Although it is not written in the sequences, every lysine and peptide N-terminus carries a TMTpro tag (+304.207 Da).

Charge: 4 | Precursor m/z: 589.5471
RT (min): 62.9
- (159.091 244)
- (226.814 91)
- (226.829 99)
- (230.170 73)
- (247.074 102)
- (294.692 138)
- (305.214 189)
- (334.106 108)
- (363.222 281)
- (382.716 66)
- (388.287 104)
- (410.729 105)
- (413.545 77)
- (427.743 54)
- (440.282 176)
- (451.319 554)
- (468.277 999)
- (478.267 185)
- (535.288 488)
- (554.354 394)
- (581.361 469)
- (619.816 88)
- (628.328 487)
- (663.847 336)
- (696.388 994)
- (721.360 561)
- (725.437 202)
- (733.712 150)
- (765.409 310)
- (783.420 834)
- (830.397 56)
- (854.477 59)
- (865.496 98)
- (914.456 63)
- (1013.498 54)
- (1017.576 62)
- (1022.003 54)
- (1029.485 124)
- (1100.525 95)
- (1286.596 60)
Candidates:
1. YLDSMDAWNTEHHK - 99%
Modified residues: only the fixed ones
Monoisotopic mass: 2354.1611 Da
Precursor mass error: -0.7 ppm
Bond coverage: 13 of 13
Source protein: Oligoribonuclease (Bd1346, Q6MNB4)
Residues: 49-62
Protein's organism: Bdellovibrio bacteriovorus
Order taken from the database: none
Marked peaks: b1 at 468.277; b3 at 696.388; b4 at 783.420; y9^2 at 721.360; y1 at 451.319; y6^2 at 535.288; y7^2 at 628.328; b2 at 581.361; y8^2 at 663.847; b4-H2O at 765.409; y3^2 at 363.222; imm W at 159.091; y3 at 725.437; intact tag at 305.214; y5^2 at 478.267; a1 at 440.282; y2^2 at 294.692; b6 at 1029.485; internal DSM at 334.106; internal MD at 247.074; b7 at 1100.525; y7-NH3^2 at 619.816; b5 at 914.456; b8 at 1286.596; y4 at 854.477; y11^2 at 830.397; y4^2 at 427.743

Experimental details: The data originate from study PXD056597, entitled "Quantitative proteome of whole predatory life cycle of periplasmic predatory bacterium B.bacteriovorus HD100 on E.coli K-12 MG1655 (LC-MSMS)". Source organism: Bdellovibrio bacteriovorus HD100. Enzymatic digestion was performed using trypsin. Instrument: Orbitrap Fusion Lumos.